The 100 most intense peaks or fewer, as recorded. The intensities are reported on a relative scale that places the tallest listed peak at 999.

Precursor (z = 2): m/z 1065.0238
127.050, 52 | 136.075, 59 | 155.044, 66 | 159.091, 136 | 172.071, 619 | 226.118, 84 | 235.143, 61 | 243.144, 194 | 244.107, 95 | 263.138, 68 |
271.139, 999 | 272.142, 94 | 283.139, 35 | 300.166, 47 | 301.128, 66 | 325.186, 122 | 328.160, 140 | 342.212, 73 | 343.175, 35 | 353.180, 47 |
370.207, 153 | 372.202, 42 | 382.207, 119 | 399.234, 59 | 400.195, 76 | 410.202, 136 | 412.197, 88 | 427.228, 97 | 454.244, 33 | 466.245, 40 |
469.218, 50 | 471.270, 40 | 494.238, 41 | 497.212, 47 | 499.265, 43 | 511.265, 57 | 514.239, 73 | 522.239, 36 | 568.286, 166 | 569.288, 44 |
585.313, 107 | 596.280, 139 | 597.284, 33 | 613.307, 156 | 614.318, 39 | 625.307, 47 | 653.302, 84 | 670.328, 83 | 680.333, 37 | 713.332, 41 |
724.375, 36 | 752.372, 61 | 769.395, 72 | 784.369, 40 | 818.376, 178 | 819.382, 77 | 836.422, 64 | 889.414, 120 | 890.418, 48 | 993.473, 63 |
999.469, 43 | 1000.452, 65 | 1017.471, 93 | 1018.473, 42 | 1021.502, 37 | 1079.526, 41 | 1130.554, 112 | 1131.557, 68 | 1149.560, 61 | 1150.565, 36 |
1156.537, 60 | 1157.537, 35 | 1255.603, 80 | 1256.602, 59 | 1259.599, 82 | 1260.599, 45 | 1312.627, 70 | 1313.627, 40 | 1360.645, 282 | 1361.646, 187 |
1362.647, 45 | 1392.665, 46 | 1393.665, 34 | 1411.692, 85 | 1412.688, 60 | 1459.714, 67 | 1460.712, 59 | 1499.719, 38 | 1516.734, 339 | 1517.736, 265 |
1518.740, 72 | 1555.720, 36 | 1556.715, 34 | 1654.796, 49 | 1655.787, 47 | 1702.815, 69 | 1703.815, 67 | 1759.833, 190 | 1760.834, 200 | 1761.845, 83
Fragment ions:
* 818.376 = y8
* 889.414 = y9 +A
* 1017.471 = y10 +Q
* 1130.554 = y11 +I
* 1259.599 = y12 +E
* 1360.645 = y13 +T
* 1459.714 = y14 +V
* 1516.734 = y15 +G
* 1702.815 = y16 +W
* 1759.833 = y17 +G
* 172.071 = b2 +GN
* 271.139 = b3 +V
* 370.207 = b4 +V
* 427.228 = b5 +G
* 613.307 = b6 +W
* 670.328 = b7 +G
* 769.395 = b8 +V
* 999.469 = y10-H2O
* 1000.452 = y10-NH3
* 1499.719 = y15-NH3
* 155.044 = b2-NH3
* 353.180 = b4-NH3
* 410.202 = b5-NH3
* 596.280 = b6-NH3
* 653.302 = b7-NH3
* 752.372 = b8-NH3
* 243.144 = a3
* 342.212 = a4
* 399.234 = a5
* 585.313 = a6
* 235.143 = internal YV-CO
* 244.107 = internal GW
* 263.138 = internal YV
* 301.128 = internal GWG
* 343.175 = internal VGW
* 400.195 = internal VGWG
* 136.075 = Y immonium
* 159.091 = W immonium
* 272.142 = b3 iso1
* 597.284 = b6-NH3 iso1
* 819.382 = y8 iso1
* 890.418 = y9 iso1
* 1018.473 = y10 iso1
* 1131.557 = y11 iso1
* 1260.599 = y12 iso1
* 1361.646 = y13 iso1
* 1362.647 = y13 iso2
* 1460.712 = y14 iso1
* 1517.736 = y15 iso1
* 1518.740 = y15 iso2
* 1703.815 = y16 iso1
* 1760.834 = y17 iso1
* 1761.845 = y17 iso2
Shortlist:
- GNVVGWGVTEIQAHGGAQYVS (0.98)
Modifications: none | Molecular formula: C94H141N27O30 | Mass error: -0.3 ppm | Bonds covered: 12 of 20 | Measured neutral mass: 2128.033 Da | Order taken from the database: G1-N2, H14-S21

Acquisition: Proteolytic enzyme: trypsin. Acquisition instrument: Q Exactive.